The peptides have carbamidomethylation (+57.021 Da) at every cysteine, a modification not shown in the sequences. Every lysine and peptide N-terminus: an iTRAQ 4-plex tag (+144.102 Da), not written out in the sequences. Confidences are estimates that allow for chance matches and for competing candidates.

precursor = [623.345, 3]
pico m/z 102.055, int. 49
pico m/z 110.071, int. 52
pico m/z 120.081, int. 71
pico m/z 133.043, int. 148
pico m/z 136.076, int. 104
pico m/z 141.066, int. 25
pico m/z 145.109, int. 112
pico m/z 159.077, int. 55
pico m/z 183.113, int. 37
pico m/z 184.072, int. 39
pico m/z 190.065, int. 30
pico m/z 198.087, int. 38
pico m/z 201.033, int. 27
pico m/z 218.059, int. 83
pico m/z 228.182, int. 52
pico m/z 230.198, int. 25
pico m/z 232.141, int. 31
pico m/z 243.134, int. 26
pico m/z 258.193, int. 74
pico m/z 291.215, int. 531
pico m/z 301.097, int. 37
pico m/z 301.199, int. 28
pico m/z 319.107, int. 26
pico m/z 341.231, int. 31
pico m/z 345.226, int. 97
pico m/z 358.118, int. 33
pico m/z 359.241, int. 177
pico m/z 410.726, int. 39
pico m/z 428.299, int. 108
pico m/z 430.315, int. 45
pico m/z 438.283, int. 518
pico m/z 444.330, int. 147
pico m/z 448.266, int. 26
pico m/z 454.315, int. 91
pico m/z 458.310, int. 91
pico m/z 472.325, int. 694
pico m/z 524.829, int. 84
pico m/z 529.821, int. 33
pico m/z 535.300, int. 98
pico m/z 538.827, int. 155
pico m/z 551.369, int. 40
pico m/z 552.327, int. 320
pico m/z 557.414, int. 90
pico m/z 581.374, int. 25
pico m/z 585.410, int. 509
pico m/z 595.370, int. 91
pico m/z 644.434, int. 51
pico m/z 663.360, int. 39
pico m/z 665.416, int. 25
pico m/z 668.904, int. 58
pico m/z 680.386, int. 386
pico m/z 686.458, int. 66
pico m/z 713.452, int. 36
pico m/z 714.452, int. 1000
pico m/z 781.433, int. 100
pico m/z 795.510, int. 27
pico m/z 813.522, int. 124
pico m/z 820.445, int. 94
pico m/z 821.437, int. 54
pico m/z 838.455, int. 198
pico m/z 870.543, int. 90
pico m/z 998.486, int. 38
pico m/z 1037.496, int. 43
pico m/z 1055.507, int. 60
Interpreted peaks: 291.215 [y1], 438.283 [y2], 552.327 [y3], 680.386 [y5], 781.433 [y6], 838.455 [y7], 998.486 [y8], 1055.507 [y9], 258.193 [b1], 359.241 [b2], 472.325 [b3], 585.410 [b4], 714.452 [b5], 813.522 [b6], 870.543 [b7], 535.300 [y3-NH3], 663.360 [y5-NH3], 820.445 [y7-H2O], 410.726 [y7-H2O^2+], 1037.496 [y9-H2O], 341.231 [b2-H2O], 454.315 [b3-H2O], 795.510 [b6-H2O], 230.198 [a1], 444.330 [a3], 557.414 [a4], 686.458 [a5], 141.066 [GT-H2O internal], 159.077 [GT internal], 190.065 [GC-CO internal], 218.059 [GC internal], 243.134 [LE internal], 301.097 [CGT-H2O internal], 319.107 [CGT internal], 102.055 [immonium E], 120.081 [immonium F], 133.043 [immonium C(cam)], 145.109 [cleaved tag]
Proposed peptides: {"LTLLEVGCGTGANFK": "99%"}
Modifications: only the fixed ones | Formula: C77[13C]6H138N20[15N]2O24S | Calculated monoisotopic mass: 1867.0117 Da | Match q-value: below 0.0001 | Neutral mass: 1867.013 Da

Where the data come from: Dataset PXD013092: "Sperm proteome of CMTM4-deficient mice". Taxon: Mus musculus. Conditions of this sample: material: sperm; itraq mix: Cmtm4 knockout and wild type. Peptides were produced with trypsin as the protease. Measured on Q Exactive.